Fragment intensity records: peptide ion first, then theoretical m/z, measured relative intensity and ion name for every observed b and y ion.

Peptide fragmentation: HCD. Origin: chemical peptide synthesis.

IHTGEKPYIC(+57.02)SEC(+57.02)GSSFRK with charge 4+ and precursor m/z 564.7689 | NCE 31
#1 147.11 : 215 y1
#2 251.15 : 922 b2
#3 269.16 : 77 y4^2+
#4 303.21 : 31 y2
#5 312.68 : 138 y5^2+
#6 341.19 : 92 y6^2+
#7 352.20 : 108 b3
#8 409.22 : 46 b4
#9 421.20 : 246 y7^2+
#10 450.28 : 108 y3
#11 463.74 : 92 b8^2+
#12 485.72 : 31 y8^2+
#13 529.24 : 200 y9^2+
#14 530.91 : 200 y13^3+
#15 537.31 : 246 y4
#16 538.26 : 108 b5
#17 573.60 : 46 y14^3+
#18 600.30 : 154 b10^2+
#19 609.26 : 323 y10^2+
#20 624.35 : 261 y5
#21 635.63 : 138 y16^3+
#22 643.81 : 92 b11^2+
#23 665.80 : 230 y11^2+
#24 669.31 : 999 y17^3+
#25 681.37 : 599 y6
#26 708.33 : 184 b12^2+
#27 714.99 : 92 y18^3+
#28 747.33 : 138 y12^2+
#29 763.41 : 31 b7
#30 788.35 : 46 b13^2+
#31 795.86 : 446 y13^2+
#32 841.40 : 307 y7
#33 859.90 : 61 y14^2+
#34 970.44 : 61 y8
#35 1057.47 : 92 y9
#36 1217.50 : 31 y10
#37 1330.59 : 46 y11

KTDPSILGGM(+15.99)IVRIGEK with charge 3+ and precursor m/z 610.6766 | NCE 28
#1 147.11 : 250 y1
#2 173.09 : 10 b3^2+
#3 230.15 : 90 b2
#4 276.16 : 30 y2
#5 333.18 : 60 y3
#6 345.18 : 460 b3
#7 351.22 : 10 y6^2+
#8 378.22 : 20 b7^2+
#9 406.73 : 20 b8^2+
#10 407.76 : 30 y7^2+
#11 435.24 : 20 b9^2+
#12 446.26 : 50 y4
#13 481.28 : 40 y8^2+
#14 508.76 : 30 b10^2+
#15 509.79 : 70 y9^2+
#16 529.26 : 50 b5
#17 538.30 : 140 y10^2+
#18 565.30 : 20 b11^2+
#19 594.84 : 150 y11^2+
#20 602.36 : 160 y5
#21 642.35 : 190 b6
#22 651.38 : 100 y12^2+
#23 692.88 : 50 b13^2+
#24 694.90 : 50 y13^2+
#25 701.43 : 140 y6
#26 743.43 : 999 y14^2+
#27 749.43 : 30 b14^2+
#28 755.43 : 70 b7
#29 777.94 : 30 b15^2+
#30 800.94 : 340 y15^2+
#31 812.45 : 30 b8
#32 814.51 : 70 y7
#33 842.46 : 190 b16^2+
#34 851.46 : 480 y16^2+
#35 869.47 : 50 b9
#36 961.55 : 20 y8
#37 1016.51 : 30 b10
#38 1018.57 : 30 y9
#39 1075.59 : 160 y10
#40 1188.68 : 60 y11

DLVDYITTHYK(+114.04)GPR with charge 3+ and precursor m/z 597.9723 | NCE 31
#1 229.12 : 519 b2
#2 272.17 : 20 y2
#3 328.19 : 60 b3
#4 329.19 : 110 y3
#5 436.23 : 70 y6^2+
#6 443.21 : 40 b4
#7 486.75 : 80 y7^2+
#8 537.28 : 270 y8^2+
#9 571.33 : 70 y4
#10 593.82 : 230 y9^2+
#11 675.35 : 450 y10^2+
#12 732.87 : 999 y11^2+
#13 734.39 : 190 y5
#14 782.40 : 889 y12^2+
#15 871.45 : 150 y6
#16 972.50 : 120 y7
#17 1073.55 : 200 y8
#18 1186.63 : 20 y9

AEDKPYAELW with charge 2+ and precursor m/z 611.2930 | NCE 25
#1 201.09 : 110 b2
#2 205.10 : 889 y1
#3 316.11 : 20 b3
#4 318.18 : 370 y2
#5 388.18 : 10 b7^2+
#6 444.21 : 30 b4
#7 447.22 : 20 y3
#8 452.71 : 80 b8^2+
#9 509.25 : 50 b9^2+
#10 704.33 : 110 b6
#11 775.36 : 100 b7
#12 778.38 : 40 y6
#13 904.40 : 749 b8
#14 906.47 : 20 y7
#15 1017.49 : 999 b9
#16 1021.50 : 140 y8

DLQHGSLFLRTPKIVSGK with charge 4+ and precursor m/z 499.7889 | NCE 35
#1 147.11 : 402 y1
#2 195.62 : 41 y4^2+
#3 204.13 : 371 y2
#4 211.14 : 21 y6^3+
#5 229.12 : 268 b2
#6 252.16 : 155 y5^2+
#7 291.17 : 968 y3
#8 319.65 : 31 b6^2+
#9 357.18 : 51 b3
#10 364.74 : 31 y7^2+
#11 366.90 : 21 y10^3+
#12 376.19 : 21 b7^2+
#13 390.23 : 844 y4
#14 415.26 : 21 y8^2+
#15 415.93 : 93 y11^3+
#16 423.56 : 10 b11^3+
#17 449.72 : 10 b8^2+
#18 453.62 : 51 y12^3+
#19 482.63 : 41 y13^3+
#20 493.31 : 72 y9^2+
#21 501.64 : 247 y14^3+
#22 503.32 : 299 y5
#23 536.31 : 113 b14^3+
#24 547.33 : 999 y15^3+
#25 549.85 : 258 y10^2+
#26 551.26 : 41 b5
#27 569.33 : 196 b15^3+
#28 590.01 : 103 y16^3+
#29 623.39 : 371 y11^2+
#30 627.71 : 41 y17^3+
#31 634.84 : 93 b11^2+
#32 638.29 : 155 b6
#33 679.93 : 41 y12^2+
#34 683.37 : 21 b12^2+
#35 728.47 : 21 y7
#36 747.41 : 319 b13^2+
#37 751.37 : 82 b7
#38 751.96 : 247 y14^2+
#39 803.96 : 31 b14^2+
#40 820.49 : 21 y15^2+
#41 829.51 : 10 y8
#42 853.49 : 10 b15^2+
#43 898.44 : 31 b8